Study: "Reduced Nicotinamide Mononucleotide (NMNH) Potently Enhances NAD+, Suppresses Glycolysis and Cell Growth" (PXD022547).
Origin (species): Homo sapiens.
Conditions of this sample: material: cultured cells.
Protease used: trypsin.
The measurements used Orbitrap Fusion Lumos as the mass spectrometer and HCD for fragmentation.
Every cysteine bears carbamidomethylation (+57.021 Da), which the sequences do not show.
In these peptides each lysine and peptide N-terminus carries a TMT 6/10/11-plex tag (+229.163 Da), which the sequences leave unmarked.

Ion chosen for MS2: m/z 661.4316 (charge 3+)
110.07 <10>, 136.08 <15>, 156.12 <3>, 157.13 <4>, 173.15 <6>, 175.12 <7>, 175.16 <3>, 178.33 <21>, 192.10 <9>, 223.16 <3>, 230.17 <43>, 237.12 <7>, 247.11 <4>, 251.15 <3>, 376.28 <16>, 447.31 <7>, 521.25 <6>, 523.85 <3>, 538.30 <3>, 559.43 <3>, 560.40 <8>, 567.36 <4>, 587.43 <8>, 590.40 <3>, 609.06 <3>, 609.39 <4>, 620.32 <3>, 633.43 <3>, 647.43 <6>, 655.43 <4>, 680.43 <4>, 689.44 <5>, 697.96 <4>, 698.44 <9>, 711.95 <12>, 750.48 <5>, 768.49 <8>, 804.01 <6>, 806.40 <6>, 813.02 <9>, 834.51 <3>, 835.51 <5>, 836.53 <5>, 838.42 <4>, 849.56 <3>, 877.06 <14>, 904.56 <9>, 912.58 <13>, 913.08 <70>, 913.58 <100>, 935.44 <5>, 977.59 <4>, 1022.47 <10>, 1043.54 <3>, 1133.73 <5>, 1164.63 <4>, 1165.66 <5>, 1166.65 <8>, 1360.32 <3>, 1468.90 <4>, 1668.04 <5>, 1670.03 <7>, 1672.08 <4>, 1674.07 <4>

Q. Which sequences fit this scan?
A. KYVSKELAK
Certainty: near certain

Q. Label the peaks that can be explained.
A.
Imm-Y: 136.08
tag ion: 230.17
y1: 376.28
y2: 447.31
y5++: 523.85
a1: 559.43
y3: 560.40
y6++: 567.36
b1: 587.43
b5++: 647.43
precursor-H2O+++: 655.43
y4: 689.44
y8++: 698.44
b6++: 711.95
b2: 750.48
b7++: 768.49
b8++: 804.01
b3: 849.56
y6: 1133.73

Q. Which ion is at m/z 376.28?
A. The m/z 376.28 peak is y1, meaning the last residue (K), charge 1+.